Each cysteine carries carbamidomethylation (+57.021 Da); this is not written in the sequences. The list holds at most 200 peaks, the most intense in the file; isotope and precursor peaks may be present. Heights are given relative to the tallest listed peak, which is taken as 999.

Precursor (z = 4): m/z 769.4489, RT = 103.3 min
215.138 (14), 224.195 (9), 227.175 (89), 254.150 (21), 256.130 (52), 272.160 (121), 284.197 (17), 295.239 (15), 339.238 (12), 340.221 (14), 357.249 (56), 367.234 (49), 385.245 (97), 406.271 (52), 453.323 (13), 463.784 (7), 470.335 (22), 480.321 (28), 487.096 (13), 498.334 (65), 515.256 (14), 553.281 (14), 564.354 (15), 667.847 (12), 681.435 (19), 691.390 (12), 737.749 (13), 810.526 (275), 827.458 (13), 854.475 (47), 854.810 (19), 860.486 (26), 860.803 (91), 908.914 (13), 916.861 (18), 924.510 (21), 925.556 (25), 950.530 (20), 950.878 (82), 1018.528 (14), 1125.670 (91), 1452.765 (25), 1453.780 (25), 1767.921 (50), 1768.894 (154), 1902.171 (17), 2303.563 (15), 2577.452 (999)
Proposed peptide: LLTGLPGTLFNELRPVLDVTN(deam)GVRPLLR (85%)
Formula: C140H236N38O39; Calculated monoisotopic mass: 3073.7652 Da; Error: +0.4 ppm; Matched intensity: 69%; Cleavages seen: 8 of 27; Precursor neutral mass: 3073.766 Da; Order taken from the database: T3-G4, G7-D18, V19-T20, G22-R24, P25-R28
Peaks accounted for: y7 at 810.526; y8 at 925.556; y10 at 1125.670; y22(3+) at 827.458; b2 at 227.175; b4 at 385.245; b5 at 498.334; b24 at 2577.452; b4-H2O at 367.234; b5-H2O at 480.321; a4 at 357.249; a5 at 470.335; int LT at 215.138; int LTG-H2O at 254.150; int PGT at 256.130; int LTG at 272.160

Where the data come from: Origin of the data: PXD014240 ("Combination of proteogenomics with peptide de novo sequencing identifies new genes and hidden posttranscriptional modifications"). The analysed material came from Sordaria macrospora. Proteins were subjected to digestion with trypsin.